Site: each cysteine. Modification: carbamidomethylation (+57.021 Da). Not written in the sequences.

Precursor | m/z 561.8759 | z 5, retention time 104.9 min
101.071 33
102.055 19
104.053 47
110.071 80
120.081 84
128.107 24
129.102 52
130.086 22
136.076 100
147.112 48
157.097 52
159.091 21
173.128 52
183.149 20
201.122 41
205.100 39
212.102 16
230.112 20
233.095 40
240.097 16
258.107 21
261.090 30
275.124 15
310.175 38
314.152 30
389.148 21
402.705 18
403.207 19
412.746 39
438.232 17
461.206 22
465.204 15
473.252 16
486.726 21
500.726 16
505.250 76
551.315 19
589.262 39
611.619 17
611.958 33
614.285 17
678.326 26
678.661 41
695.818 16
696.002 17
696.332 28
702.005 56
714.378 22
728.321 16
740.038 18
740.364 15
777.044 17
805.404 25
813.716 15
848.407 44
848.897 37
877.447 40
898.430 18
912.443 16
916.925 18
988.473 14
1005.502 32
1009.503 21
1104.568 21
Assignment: VTMEQLATVHHEMGHVQYYLQYK
Confidence: secure, 99%
Molecular formula: C126H189N33O36S2
Theoretical neutral mass: 2804.3414 Da
Explained intensity: 63%
Backbone bonds with an ion: 15 of 22
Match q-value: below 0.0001
From protein: Angiotensin-converting enzyme (Ace, P09470)
Position in protein: 385-407
Organism: Mus musculus
Order taken from the database: V1-T2, M3-E4, T8-V9, H11-H15
What each peak is:
m/z 101.071: immonium Q
m/z 102.055: immonium E
m/z 104.053: immonium M
m/z 110.071: immonium H
m/z 129.102: y(1)-H2O
m/z 130.086: y(1)-NH3
m/z 136.076: immonium Y
m/z 147.112: y(1)
m/z 173.128: a(2)
m/z 201.122: b(2)
m/z 205.100: internal-TM-CO
m/z 230.112: internal-EQ-CO
m/z 233.095: internal-TM
m/z 240.097: internal-EQ-H2O
m/z 258.107: internal-EQ
m/z 261.090: internal-ME
m/z 275.124: internal-HH
m/z 310.175: y(2)
m/z 314.152: b(3)-H2O
m/z 389.148: internal-MEQ
m/z 438.232: y(3)
m/z 461.206: b(4)
m/z 551.315: y(4)
m/z 589.262: b(5)
m/z 611.619: y(14) 3+
m/z 611.958: y(14) 3+ 13C
m/z 678.326: y(16) 3+
m/z 678.661: y(16) 3+ 13C
m/z 702.005: y(17) 3+
m/z 714.378: y(5)
m/z 848.407: y(13) 2+
m/z 877.447: y(6)
m/z 916.925: y(14) 2+
m/z 988.473: y(7)-NH3
m/z 1005.502: y(7)
m/z 1104.568: y(8)

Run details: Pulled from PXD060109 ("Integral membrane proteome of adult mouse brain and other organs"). The sample originates from Mus musculus. The sample: genotype: wild type; material: lung; extract: integral membrane fraction (carbonate-extracted); time: adult. The proteins were cleaved with trypsin.